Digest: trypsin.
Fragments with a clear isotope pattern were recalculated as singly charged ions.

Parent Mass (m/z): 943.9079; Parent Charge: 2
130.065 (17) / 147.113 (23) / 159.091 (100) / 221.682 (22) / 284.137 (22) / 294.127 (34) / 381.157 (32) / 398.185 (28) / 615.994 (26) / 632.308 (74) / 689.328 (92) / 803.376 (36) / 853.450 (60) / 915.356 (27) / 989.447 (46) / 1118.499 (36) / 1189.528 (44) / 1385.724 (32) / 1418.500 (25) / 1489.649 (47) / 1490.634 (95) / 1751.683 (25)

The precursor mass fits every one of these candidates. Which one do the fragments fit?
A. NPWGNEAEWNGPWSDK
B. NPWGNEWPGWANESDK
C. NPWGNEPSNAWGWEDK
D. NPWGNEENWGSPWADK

Answer: A

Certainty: 0.99
What each peak is: y1 at 147.113; y5 at 632.308; y6 at 689.328; y7 at 803.376; y8 at 989.447; y9 at 1118.499; y10 at 1189.528; y13 at 1489.649; b3 at 398.185; b3-NH3 at 381.157; immonium W at 159.091